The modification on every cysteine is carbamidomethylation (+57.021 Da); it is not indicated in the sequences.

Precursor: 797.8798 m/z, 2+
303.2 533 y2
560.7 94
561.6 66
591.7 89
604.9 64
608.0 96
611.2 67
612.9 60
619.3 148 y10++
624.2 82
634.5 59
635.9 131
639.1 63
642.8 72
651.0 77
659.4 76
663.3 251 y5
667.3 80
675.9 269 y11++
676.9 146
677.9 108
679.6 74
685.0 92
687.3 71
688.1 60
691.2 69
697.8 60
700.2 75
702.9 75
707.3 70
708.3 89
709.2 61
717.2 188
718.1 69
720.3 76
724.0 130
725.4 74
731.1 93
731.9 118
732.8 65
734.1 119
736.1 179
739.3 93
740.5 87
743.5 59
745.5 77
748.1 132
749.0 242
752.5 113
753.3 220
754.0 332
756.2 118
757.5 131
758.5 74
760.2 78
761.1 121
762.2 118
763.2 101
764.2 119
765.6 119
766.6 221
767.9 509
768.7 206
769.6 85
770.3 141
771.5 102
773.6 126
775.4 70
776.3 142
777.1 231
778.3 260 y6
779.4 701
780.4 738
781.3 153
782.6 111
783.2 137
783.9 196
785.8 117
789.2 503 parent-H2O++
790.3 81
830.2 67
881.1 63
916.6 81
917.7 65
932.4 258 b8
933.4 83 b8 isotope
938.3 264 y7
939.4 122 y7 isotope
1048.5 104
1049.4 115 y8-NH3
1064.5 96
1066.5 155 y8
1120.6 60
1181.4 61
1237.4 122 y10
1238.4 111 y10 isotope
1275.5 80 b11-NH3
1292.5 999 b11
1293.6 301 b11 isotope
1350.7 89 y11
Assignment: MILGNKCDMNDKR
ID confidence: very high, 99%
Calculated mass: 1593.7426 Da
Share of listed intensity explained: 31%
Organism: Mus musculus
Neutral mass: 1593.745 Da
Order taken from the database: M1-I2, G4-N5, M9-D11, K12-R13

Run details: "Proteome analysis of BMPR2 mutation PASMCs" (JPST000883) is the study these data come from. Origin (species): Mus musculus. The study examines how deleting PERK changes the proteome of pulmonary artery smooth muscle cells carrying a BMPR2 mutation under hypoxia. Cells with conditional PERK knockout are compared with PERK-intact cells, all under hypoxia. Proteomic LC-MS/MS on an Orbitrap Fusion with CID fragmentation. The sample: material: pulmonary artery smooth muscle cells; genotype: BMPR2 mutant, PERK conditional knockout; treatment: hypoxia. Enzyme used for proteolysis: trypsin. Instrument: Orbitrap Fusion ETD. Expect fragment mass errors of up to 0.5 m/z.